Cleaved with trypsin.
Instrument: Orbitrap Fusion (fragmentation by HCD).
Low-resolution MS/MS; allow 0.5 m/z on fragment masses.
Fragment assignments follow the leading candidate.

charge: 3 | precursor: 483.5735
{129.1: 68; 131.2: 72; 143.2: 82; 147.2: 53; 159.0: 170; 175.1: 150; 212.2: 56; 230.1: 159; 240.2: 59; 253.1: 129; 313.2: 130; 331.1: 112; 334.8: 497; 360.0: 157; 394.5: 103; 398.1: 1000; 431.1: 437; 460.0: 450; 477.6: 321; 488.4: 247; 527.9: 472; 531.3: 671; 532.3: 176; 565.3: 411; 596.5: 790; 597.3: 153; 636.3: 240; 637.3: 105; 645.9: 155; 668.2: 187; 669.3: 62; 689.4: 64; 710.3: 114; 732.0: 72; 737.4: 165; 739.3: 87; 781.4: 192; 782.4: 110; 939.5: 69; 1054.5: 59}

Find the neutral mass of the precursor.
1447.699 Da, from (m/z − 1.00728) × 3.

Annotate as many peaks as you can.
a2 131.2, b2 159.0, y1 175.1, a3 230.1, b3-H2O 240.2, y6 2+ 334.8, y11 3+ 398.1, y12 3+ 431.1, b9 2+ or y13 3+ 460.0, precursor-H2O 3+ 477.6, b10 2+ 488.4, y10 2+ 527.9, y5 531.3, y5 isotope 532.3, y11 2+ 596.5, y12 2+ 645.9, y6 668.2, y6 isotope 669.3, y13 2+ 689.4, b7 710.3, y7 739.3, b8 781.4, b8 isotope 782.4, y9 939.5, y10 1054.5

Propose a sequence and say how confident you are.
ASVHDSLAHGAPMR (0.99)

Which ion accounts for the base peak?
The signal at m/z 398.1 is annotated y11 3+: the last 11 residues (HDSLAHGAPMR), charge 3+.

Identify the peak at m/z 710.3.
The ion at m/z 710.3 is b7, corresponding to the first 7 residues (ASVHDSL), charge 1+.